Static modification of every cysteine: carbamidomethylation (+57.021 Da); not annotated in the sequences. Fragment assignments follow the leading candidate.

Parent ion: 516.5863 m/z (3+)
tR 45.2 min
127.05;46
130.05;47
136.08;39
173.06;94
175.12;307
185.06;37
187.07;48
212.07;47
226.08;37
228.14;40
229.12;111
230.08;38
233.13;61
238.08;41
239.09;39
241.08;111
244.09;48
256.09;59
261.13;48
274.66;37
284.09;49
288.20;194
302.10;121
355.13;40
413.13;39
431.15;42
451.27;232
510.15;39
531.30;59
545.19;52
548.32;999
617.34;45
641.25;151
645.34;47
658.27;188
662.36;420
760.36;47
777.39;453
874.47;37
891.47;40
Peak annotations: 175.12 y1+ | 288.20 y2+ | 451.27 y3+ | 548.32 y4+ | 274.66 y4++ | 662.36 y5+ | 777.39 y6+ | 173.06 b2+ | 302.10 b3+ | 431.15 b4+ | 545.19 b5+ | 658.27 b6+ | 531.30 y4-NH3+ | 645.34 y5-NH3+ | 760.36 y6-NH3+ | 284.09 b3-H2O+ | 413.13 b4-H2O+ | 641.25 b6-NH3+ | 187.07 GE internal | 226.08 EN-H2O internal | 228.14 NI internal | 229.12 ID internal | 230.08 DN internal | 233.13 PY-CO internal | 244.09 EN internal | 261.13 PY internal | 136.08 Y immonium
Sequence: N(deam)GEENIIDNPYLR (almost certain, 99%)
Modified residues: deamidation on N1
Calculated monoisotopic mass: 1546.7264 Da
Mass error: +6.9 ppm
Share of listed intensity explained: 86%
Source protein: Transcription initiation factor TFIID subunit 8 (TAF8, Q7Z7C8)
Position in protein: 284-296
Precursor neutral mass: 1546.737 Da
Order not fixed by the main ion series: N1-G2

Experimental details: This one is from Homo sapiens. Digested with trypsin. Peptide fragmentation: HCD.